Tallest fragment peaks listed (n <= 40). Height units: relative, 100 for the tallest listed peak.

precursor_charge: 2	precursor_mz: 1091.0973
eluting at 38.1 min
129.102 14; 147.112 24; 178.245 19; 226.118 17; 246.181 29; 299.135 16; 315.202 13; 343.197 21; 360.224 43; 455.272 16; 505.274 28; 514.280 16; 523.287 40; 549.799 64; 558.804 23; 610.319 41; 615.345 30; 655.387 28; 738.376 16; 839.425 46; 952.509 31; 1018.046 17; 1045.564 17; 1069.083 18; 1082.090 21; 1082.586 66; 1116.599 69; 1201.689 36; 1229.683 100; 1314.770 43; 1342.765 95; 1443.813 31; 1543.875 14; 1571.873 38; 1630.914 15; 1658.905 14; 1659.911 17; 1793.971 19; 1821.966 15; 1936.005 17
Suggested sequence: RNAITVTTSTAIITQSYNVK [high]
Mods: none; Mass error: -0.0 ppm; Matched intensity: 93%; Cleavages seen: 12 of 19; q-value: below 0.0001; Neutral mass: 2180.180 Da; Order not shown by the fragments: R1-I4, T5-V6, T7-T10
Fragment matches:
y(1)	147.112
y(2)	246.181
y(3)	360.224
y(4)	523.287
y(5)	610.319
y(6)	738.376
y(7)	839.425
y(8)	952.509
b(4)	455.272
b(6)	655.387
b(10)	1045.564
b(11)	1116.599
b(11)++	558.804
b(12)	1229.683
b(12)++	615.345
b(13)	1342.765
b(14)	1443.813
b(15)	1571.873
b(16)	1658.905
b(17)	1821.966
b(18)	1936.005
b(19)++	1018.046
y(1)-H2O	129.102
y(3)-NH3	343.197
y(4)-H2O	505.274
b(10)-H2O++	514.280
b(11)-H2O++	549.799
a(12)	1201.689
a(13)	1314.770
a(15)	1543.875
a(16)	1630.914
a(17)	1793.971
parent-H2O++	1082.090
parent-NH3++	1082.586
b(16) isotope	1659.911

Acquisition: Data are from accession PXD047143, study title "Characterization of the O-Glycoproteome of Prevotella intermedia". Derived from Prevotella intermedia ATCC 25611 = DSM 20706. Digestion: trypsin. The data come from Orbitrap Fusion Lumos.